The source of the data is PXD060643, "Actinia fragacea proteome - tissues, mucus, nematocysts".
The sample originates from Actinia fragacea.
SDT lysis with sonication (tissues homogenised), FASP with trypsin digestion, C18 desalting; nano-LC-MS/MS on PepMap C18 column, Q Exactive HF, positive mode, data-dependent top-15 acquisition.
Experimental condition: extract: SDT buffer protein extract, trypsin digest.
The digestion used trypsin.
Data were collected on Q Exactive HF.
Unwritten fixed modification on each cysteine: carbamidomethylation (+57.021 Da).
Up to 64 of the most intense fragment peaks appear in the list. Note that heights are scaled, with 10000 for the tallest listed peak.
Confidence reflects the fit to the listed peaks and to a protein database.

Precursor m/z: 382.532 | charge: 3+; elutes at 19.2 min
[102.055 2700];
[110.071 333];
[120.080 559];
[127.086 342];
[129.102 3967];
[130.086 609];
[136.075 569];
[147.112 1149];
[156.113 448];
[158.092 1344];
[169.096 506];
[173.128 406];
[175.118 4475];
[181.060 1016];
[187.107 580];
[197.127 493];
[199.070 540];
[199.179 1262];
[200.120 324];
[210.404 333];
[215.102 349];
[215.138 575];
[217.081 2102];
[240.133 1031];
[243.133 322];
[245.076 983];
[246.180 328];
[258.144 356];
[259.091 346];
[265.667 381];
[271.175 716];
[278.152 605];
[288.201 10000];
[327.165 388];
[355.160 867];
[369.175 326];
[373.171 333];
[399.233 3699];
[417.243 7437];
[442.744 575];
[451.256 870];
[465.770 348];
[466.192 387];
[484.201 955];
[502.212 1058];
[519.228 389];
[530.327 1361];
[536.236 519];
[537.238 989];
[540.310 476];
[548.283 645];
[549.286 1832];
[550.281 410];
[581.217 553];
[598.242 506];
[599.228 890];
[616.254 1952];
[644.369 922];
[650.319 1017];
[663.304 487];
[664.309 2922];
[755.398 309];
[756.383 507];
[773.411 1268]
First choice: DEKENLEIR
Match probability: 99%
Mods: none | Calculated monoisotopic mass: 1144.5724 Da | Bond coverage: 7 of 8 | Protein match: Peptidyl-glycine alpha-amidating monooxygenase B-like isoform X1 (LOC116290559, A0A6P8HEP5) | Position in protein: 46-54 | Order not shown by the fragments: D1-E2
Marked peaks: 102.055 = imm E, 158.092 = y1-NH3, 175.118 = y1, 200.120 = y3-H2O^2+, 215.138 = int LE-CO, 217.081 = a2, 240.133 = int EK-H2O, 243.133 = int LE, 245.076 = b2, 258.144 = int EK, 265.667 = y4^2+, 271.175 = y2-NH3, 288.201 = y2, 355.160 = b3-H2O, 373.171 = b3, 399.233 = y3-H2O, 417.243 = y3, 442.744 = y7-NH3^2+, 451.256 = y7^2+, 484.201 = b4-H2O, 502.212 = b4, 530.327 = y4, 598.242 = b5-H2O, 599.228 = b5-NH3, 616.254 = b5, 644.369 = y5, 755.398 = y6-H2O, 756.383 = y6-NH3, 773.411 = y6